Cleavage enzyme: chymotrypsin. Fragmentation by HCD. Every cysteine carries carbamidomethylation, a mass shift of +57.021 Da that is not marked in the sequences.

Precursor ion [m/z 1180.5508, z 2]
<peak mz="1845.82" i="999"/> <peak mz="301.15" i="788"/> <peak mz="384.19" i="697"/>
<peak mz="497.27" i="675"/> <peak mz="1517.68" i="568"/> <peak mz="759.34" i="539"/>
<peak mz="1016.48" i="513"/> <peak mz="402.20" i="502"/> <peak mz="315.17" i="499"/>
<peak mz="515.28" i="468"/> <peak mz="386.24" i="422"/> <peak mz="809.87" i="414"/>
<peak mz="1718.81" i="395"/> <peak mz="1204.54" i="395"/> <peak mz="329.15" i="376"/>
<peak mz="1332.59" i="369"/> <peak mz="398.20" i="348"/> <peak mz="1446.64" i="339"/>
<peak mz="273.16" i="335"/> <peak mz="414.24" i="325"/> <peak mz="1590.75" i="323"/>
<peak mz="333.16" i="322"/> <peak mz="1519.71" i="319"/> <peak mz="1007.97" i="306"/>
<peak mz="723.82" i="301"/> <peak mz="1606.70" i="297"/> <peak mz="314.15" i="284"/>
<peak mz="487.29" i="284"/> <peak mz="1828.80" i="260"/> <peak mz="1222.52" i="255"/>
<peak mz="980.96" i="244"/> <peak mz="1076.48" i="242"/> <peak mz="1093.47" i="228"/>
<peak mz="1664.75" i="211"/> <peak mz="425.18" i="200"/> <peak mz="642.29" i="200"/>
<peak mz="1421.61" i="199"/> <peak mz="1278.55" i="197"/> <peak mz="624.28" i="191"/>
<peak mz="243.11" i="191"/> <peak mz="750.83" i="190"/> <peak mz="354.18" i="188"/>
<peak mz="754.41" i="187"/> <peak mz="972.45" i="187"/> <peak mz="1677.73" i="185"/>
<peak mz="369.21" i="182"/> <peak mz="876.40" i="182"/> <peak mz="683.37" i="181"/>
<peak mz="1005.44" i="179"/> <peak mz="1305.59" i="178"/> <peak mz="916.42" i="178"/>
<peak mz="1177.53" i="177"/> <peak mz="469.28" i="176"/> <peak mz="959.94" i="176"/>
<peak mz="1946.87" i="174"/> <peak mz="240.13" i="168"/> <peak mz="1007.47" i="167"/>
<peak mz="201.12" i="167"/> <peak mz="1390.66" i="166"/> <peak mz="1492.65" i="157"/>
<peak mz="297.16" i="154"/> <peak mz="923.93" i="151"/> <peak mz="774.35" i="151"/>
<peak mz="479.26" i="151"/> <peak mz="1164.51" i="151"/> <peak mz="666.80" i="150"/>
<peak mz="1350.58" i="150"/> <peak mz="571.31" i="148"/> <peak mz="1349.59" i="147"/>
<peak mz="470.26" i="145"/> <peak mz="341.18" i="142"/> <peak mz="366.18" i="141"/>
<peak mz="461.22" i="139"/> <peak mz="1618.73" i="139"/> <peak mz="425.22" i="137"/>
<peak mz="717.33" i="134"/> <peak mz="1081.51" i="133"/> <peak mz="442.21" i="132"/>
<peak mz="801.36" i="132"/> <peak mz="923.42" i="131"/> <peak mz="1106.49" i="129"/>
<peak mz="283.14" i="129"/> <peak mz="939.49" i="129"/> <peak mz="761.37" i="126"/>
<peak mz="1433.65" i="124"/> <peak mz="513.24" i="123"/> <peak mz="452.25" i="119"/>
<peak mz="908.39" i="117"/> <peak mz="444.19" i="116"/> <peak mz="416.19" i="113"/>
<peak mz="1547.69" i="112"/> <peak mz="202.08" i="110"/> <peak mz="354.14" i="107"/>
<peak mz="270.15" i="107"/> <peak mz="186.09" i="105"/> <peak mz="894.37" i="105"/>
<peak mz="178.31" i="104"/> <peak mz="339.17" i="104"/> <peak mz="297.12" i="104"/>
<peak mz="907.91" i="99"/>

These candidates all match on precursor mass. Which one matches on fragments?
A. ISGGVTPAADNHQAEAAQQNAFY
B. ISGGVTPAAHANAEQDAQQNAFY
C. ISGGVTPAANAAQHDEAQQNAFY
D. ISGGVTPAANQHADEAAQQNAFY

Candidate C. Matched b and y ions stand at 19 for A, 19 for B, 24 for C and 20 for D.

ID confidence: 0.99
Assignments: b2 (201.12), internal-SGG (202.08), b3-H2O (240.13), internal-TPA (270.15), b4-H2O (297.16), internal-SGGV (301.15), internal-QNA (314.15), b4 (315.17), y2 (329.15), internal-NAF (333.16), internal-TPAA (341.18), internal-PAAN (354.18), internal-VTPA (369.21), a5 (386.24), b5 (414.24), internal-PAANA (425.22), internal-AQQN (442.21), internal-QNAF (461.22), a6 (487.29), b6-H2O (497.27), b6 (515.28), y5 (642.29), b8 (683.37), b9 (754.41), y17++ (923.42), b11 (939.49), b20-NH3++ (972.45), b20++ (980.96), b21-H2O++ (1007.47), b21-NH3++ (1007.97), b21++ (1016.48), b22-NH3++ (1081.51), y10 (1222.52), y11 (1350.58), b15 (1390.66), y12 (1421.61), y13 (1492.65), b16 (1519.71), b17 (1590.75), y14 (1606.70), y15 (1677.73), b18 (1718.81), y17-NH3 (1828.80), y17 (1845.82), y18 (1946.87)